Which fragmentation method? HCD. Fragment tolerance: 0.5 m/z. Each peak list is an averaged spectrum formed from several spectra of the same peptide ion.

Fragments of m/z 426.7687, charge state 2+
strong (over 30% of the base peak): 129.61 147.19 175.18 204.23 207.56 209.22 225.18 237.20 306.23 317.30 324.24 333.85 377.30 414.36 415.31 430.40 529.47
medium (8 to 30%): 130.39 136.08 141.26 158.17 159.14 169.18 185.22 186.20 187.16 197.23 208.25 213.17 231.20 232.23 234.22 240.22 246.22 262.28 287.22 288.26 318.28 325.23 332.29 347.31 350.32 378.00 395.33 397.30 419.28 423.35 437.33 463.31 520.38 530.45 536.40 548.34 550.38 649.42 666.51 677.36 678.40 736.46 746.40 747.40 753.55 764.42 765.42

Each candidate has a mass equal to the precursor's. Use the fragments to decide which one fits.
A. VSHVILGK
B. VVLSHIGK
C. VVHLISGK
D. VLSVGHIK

Candidate A: VSHVILGK. Match counts for b and y ions: 14 for A, 8 for B, 7 for C and 5 for D.

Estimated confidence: confident
Identified fragments: 147.19 is y1; 159.14 is a2; 169.18 is b2-H2O; 186.20 is y2-H2O; 187.16 is b2; 204.23 is y2; 306.23 is b3-H2O; 317.30 is y3; 324.24 is b3; 333.85 is y6 2+; 377.30 is y7 2+; 423.35 is b4; 430.40 is y4; 529.47 is y5; 530.45 is y5 iso1; 536.40 is b5; 649.42 is b6; 666.51 is y6; 753.55 is y7